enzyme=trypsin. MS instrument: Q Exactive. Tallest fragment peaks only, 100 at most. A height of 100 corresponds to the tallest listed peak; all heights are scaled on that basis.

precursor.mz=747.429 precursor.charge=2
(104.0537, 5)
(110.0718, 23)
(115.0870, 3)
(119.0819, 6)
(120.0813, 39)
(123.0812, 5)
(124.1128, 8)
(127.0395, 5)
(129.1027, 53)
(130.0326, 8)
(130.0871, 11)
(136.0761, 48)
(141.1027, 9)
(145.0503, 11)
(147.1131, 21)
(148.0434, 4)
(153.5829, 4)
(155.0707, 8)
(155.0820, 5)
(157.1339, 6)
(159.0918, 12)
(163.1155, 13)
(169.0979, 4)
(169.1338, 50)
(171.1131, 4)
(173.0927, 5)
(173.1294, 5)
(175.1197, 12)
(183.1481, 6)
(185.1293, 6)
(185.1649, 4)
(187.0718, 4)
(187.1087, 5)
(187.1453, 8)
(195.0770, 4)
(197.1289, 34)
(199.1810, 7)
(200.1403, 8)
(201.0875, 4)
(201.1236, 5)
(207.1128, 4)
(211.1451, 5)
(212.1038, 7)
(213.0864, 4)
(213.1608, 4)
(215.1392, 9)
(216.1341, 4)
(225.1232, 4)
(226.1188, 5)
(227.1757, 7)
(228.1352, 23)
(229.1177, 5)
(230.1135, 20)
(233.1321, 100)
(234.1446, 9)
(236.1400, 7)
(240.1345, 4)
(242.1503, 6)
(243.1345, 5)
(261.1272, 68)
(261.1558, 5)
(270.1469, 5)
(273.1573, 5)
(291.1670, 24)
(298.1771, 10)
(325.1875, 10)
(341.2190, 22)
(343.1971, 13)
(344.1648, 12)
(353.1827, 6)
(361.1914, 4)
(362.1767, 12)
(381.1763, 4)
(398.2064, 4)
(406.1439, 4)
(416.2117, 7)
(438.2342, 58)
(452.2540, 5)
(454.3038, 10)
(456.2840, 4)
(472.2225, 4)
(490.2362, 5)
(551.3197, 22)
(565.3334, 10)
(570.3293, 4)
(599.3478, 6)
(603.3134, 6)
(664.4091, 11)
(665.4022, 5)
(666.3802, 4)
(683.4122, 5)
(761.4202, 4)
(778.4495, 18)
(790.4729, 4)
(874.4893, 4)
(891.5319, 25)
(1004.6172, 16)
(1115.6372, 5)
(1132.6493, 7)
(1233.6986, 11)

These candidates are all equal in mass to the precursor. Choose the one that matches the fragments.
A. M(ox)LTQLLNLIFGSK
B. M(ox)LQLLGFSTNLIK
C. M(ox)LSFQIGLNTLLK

A (M(ox)LTQLLNLIFGSK).

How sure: 99%
Explained peaks:
  104.0537 M immonium
  120.0813 F immonium
  129.1027 y1-H2O+
  130.0871 y1-NH3+
  147.1131 y1+
  187.1453 int LT-CO
  197.1289 b2-CH4SO+
  199.1810 int LL-CO
  200.1403 int LN-CO
  212.1038 int TQ-H2O
  215.1392 int LT
  216.1341 y2-H2O+
  227.1757 int LL
  228.1352 int LN
  230.1135 int TQ
  233.1321 a2+
  234.1446 y2+
  242.1503 int QL
  261.1272 b2+
  273.1573 y3-H2O+
  291.1670 y3+
  298.1771 b3-CH4SO+
  325.1875 int LTQ-H2O
  341.2190 int LLN
  343.1971 int LTQ
  344.1648 b3-H2O+
  362.1767 b3+
  438.2342 y4+
  454.3038 int LLNL
  456.2840 int LTQL
  472.2225 b4-H2O+
  490.2362 b4+
  551.3197 y5+
  603.3134 b5+
  664.4091 y6+
  665.4022 y12-NH3++
  761.4202 y7-NH3+
  778.4495 y7+
  874.4893 y8-NH3+
  891.5319 y8+
  1004.6172 y9+
  1115.6372 y10-NH3+